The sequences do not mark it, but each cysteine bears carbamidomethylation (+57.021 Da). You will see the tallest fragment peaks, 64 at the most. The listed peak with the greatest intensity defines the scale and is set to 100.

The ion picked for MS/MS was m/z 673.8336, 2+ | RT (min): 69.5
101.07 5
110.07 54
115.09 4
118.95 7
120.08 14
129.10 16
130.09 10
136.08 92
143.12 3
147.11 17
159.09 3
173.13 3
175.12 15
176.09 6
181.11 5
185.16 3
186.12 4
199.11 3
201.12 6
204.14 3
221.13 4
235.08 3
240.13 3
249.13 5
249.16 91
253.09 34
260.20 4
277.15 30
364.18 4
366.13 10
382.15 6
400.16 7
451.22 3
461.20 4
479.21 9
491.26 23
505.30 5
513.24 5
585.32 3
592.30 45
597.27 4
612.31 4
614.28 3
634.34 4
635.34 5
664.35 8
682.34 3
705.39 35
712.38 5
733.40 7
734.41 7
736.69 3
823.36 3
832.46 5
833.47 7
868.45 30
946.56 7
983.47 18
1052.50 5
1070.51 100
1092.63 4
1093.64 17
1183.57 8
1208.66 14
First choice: YLSDYLTGSATR
Assignment confidence: high, 99%
Modified residues: none; Mass error: +0.9 ppm; Intensity explained: 60%; Bonds covered: 7 of 11; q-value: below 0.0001; From protein: Histidine--tRNA ligase, cytoplasmic (AXG93_3415s1320, A0A176WGV7); Species: Marchantia polymorpha; Residues the ladder does not order: Y1-L2, G8-T11
Marked peaks:
imm(Y) 136.08
int(LS-CO) 173.13
y1 175.12
int(LS) 201.12
a2 249.16
b2 277.15
b3 364.18
int(SDY) 366.13
a4 451.22
b4-H2O 461.20
b4 479.21
y5 491.26
y6 592.30
y7 705.39
y8 868.45
y9 983.47
y10-H2O 1052.50
y10 1070.51

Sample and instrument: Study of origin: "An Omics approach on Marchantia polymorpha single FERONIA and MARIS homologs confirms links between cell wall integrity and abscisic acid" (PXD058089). Biological source: Marchantia polymorpha. The sample: run type: fraction series; material: thallus with rhizoids; pooled conditions: Tak-1, Tak-2, Mpfer-1, Mpmri-1; extract: strong cation exchange fractionation; fraction: SCX fraction 8. Peptides were generated by digestion with trypsin. Which instrument and fragmentation? Q Exactive Plus and HCD.